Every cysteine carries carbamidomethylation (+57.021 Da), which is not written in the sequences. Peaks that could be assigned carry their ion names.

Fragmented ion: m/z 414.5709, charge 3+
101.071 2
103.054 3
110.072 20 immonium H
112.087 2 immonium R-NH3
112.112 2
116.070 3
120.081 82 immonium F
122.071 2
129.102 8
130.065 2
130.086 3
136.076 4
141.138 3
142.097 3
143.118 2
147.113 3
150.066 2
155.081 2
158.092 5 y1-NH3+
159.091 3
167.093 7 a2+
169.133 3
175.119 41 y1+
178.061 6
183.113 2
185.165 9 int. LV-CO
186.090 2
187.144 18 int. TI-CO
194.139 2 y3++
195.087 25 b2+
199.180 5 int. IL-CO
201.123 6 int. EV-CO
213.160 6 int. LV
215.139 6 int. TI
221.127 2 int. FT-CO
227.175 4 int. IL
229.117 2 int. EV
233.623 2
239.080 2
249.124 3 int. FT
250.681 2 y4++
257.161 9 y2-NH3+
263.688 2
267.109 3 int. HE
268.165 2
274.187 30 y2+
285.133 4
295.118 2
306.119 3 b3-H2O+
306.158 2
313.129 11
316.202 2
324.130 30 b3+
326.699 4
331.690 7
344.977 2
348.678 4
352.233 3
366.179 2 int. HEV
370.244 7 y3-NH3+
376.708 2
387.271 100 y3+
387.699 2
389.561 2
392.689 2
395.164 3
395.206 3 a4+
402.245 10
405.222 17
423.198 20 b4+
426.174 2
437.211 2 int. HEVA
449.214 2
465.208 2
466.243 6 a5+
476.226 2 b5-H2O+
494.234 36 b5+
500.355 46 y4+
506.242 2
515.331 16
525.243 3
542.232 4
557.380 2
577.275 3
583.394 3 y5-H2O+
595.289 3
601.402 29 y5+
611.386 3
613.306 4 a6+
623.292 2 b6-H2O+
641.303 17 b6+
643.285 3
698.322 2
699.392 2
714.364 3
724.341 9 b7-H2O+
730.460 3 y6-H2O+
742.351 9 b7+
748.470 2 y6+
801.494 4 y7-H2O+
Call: GHEVAFTILVR
Confidence: very high, 99%
Theoretical neutral mass: 1240.6928 Da | Intensity explained: 76% | Bonds covered: 9 of 10 | From protein: Beta-1,4 N-acetylgalactosaminyltransferase 1 (B4galnt1, Q09200) | Protein's organism: Mus musculus | Observed mass: 1240.691 Da

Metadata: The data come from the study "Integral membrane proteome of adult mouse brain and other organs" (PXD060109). The sample is from Mus musculus. Sample conditions: genotype: wild type; material: intestine; extract: integral membrane fraction (carbonate-extracted); time: adult. Digested with trypsin.